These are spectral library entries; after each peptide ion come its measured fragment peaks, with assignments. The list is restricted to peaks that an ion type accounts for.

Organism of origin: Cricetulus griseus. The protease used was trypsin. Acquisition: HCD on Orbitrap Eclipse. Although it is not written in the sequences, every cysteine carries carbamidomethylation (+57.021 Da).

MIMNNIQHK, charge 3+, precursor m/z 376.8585
[129.102, 40] "y1-H2O"
[130.086, 20] "y1-NH3"
[147.113, 40] "y1"
[217.136, 100] "a2"
[245.132, 21] "b2"
[284.172, 20] "y2"
[395.207, 17] "y3-NH3"
[442.723, 38] "y7^2"
[753.400, 42] "y6"
Confidence: secure

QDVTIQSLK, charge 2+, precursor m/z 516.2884
[129.102, 79] "y1-H2O"
[130.086, 25] "y1-NH3"
[147.112, 60] "y1"
[226.083, 15] "b2-H2O"
[244.094, 20] "b2"
[347.232, 17] "y3"
[427.181, 19] "b4-NH3"
[475.288, 24] "y4"
[507.286, 100] "prec-H2O^2"
[588.370, 27] "y5"
[689.417, 58] "y6"
[788.486, 25] "y7"
Confidence: secure

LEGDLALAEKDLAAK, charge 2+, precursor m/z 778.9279
[215.139, 50] "a2"
[218.149, 30] "y2"
[243.132, 38] "b2"
[286.140, 18] "internal GDL"
[402.272, 25] "y4"
[415.182, 52] "b4"
[500.270, 17] "y5-NH3"
[571.841, 17] "y11^2"
[599.299, 28] "b6"
[657.868, 47] "y13^2"
[722.386, 31] "y14^2"
[770.413, 28] "prec-NH3^2"
[774.433, 29] "y7"
[845.468, 100] "y8"
[958.553, 84] "y9"
[1029.593, 90] "y10"
[1142.681, 25] "y11"
[1314.716, 43] "y13"
Confidence: secure

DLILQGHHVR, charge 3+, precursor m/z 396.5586
[175.119, 23] "y1"
[201.123, 100] "a2"
[229.117, 24] "b2"
[303.168, 7] "y5^2"
[358.684, 19] "y6-NH3^2"
[367.195, 11] "y6^2"
[411.244, 8] "y3"
[423.737, 34] "y7^2"
[480.282, 17] "y8^2"
[548.303, 8] "y4"
[605.327, 24] "y5"
[733.381, 20] "y6"
Confidence: secure